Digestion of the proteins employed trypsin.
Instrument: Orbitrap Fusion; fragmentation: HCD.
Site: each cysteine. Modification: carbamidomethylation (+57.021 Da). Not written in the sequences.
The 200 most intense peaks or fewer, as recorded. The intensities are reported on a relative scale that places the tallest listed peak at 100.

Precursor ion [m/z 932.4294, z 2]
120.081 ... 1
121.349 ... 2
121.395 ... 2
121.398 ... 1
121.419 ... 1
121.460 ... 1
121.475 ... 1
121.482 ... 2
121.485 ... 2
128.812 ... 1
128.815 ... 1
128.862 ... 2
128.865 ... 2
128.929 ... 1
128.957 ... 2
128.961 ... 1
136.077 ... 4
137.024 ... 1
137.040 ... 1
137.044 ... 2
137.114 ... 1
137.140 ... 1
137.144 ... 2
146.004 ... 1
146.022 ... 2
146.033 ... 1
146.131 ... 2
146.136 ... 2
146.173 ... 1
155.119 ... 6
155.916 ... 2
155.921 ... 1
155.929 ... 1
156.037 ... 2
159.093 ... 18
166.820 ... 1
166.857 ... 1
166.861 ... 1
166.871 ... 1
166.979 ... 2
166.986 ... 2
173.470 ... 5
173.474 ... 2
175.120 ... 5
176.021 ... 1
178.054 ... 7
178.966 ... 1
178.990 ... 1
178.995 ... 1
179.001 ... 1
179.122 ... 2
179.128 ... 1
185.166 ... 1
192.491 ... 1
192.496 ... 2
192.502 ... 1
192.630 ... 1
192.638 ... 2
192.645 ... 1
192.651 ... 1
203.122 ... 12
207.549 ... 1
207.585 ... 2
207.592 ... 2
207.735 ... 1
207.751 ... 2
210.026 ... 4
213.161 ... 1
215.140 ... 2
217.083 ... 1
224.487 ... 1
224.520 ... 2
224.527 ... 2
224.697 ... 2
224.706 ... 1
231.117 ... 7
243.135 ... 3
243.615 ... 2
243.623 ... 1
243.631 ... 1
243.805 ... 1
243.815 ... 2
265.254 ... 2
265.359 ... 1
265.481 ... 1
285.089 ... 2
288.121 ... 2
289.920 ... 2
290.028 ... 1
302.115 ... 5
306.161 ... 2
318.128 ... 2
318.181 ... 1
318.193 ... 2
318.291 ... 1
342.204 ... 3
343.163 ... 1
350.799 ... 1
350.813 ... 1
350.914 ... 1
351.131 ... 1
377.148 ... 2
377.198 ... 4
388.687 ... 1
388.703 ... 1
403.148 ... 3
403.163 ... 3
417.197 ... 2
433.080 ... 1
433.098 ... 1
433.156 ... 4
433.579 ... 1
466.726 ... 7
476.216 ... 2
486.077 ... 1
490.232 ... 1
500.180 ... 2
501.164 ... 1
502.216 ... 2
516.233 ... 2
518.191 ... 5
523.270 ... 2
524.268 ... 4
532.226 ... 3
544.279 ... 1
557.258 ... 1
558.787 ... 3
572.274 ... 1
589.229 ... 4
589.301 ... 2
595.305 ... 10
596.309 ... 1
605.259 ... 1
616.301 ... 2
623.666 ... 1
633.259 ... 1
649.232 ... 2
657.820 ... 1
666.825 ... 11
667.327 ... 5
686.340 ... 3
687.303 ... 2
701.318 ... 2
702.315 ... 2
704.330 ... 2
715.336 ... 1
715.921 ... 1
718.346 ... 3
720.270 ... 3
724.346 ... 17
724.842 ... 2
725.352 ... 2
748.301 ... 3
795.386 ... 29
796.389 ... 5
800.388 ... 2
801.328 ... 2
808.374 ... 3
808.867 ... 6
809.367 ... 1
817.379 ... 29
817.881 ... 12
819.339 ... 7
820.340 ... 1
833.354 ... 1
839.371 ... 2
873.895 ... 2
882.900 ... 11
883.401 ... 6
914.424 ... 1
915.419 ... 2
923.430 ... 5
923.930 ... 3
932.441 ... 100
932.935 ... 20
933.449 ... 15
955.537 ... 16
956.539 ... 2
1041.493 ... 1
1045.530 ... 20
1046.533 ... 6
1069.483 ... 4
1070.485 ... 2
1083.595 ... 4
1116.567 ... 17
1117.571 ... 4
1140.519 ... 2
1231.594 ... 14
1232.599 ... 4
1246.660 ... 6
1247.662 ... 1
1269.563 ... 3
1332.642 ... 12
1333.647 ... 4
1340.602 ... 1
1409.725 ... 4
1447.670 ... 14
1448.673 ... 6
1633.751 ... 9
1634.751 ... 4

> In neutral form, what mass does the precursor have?
Neutral mass: 1862.844 Da; formula: (m/z − 1.00728) × 2.

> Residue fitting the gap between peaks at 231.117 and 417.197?
They sit 186.080 apart, and that matches tryptophan (W) (residue mass 186.079).

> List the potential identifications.
1. VMWDTDAIHAEAFAMR | very strong

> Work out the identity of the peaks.
m/z 175.120: y1 +R
m/z 306.161: y2 +M
m/z 377.198: y3 +A
m/z 524.268: y4 +F
m/z 595.305: y5 +A
m/z 724.346: y6 +E
m/z 795.386: y7 +A
m/z 466.726: y8^2+ +H
m/z 1045.530: y9 +I
m/z 523.270: y9^2+
m/z 1116.567: y10 +A
m/z 558.787: y10^2+
m/z 1231.594: y11 +D
m/z 616.301: y11^2+
m/z 1332.642: y12 +T
m/z 666.825: y12^2+
m/z 1447.670: y13 +D
m/z 1633.751: y14 +W
m/z 817.379: y14^2+
m/z 882.900: y15^2+ +M
m/z 231.117: b2 +VM
m/z 417.197: b3 +W
m/z 532.226: b4 +D
m/z 748.301: b6 +TD
m/z 819.339: b7 +A
m/z 1069.483: b9 +IH
m/z 1140.519: b10 +A
m/z 1269.563: b11 +E
m/z 1340.602: b12 +A
m/z 915.419: y8-NH3
m/z 657.820: y12-H2O^2+
m/z 715.336: y13-H2O^2+
m/z 808.374: y14-H2O^2+
m/z 808.867: y14-NH3^2+
m/z 873.895: y15-H2O^2+
m/z 801.328: b7-H2O
m/z 203.122: a2
m/z 1041.493: a9
m/z 923.430: precursor-H2O^2+
m/z 217.083: DT internal
m/z 288.121: TDA internal
m/z 302.115: WD internal
m/z 318.128: MW internal
m/z 403.148: DTDA internal
m/z 403.163: WDT internal
m/z 433.156: MWD internal
m/z 518.191: WDTD internal
m/z 120.081: immonium F
m/z 159.093: immonium W
m/z 596.309: y5 isotope
m/z 667.327: y12^2+ isotope
m/z 725.352: y6 isotope
m/z 796.389: y7 isotope
m/z 809.367: y14-NH3^2+ isotope
m/z 817.881: y14^2+ isotope
m/z 820.340: b7 isotope
m/z 883.401: y15^2+ isotope
m/z 923.930: precursor-H2O^2+ isotope
m/z 1046.533: y9 isotope
m/z 1070.485: b9 isotope
m/z 1117.571: y10 isotope
m/z 1232.599: y11 isotope
m/z 1333.647: y12 isotope
m/z 1448.673: y13 isotope
m/z 1634.751: y14 isotope

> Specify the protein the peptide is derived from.
Putative outer membrane protein (OMP) (KSMBR1_1628, Q1PZX1, Kuenenia stuttgartiensis), residues 267 to 282 (other genes whose proteins hold it: 1).

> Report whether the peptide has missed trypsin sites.
None.

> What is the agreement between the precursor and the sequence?
Referenced to the computed m/z of 932.4295, the error is -0.1 ppm.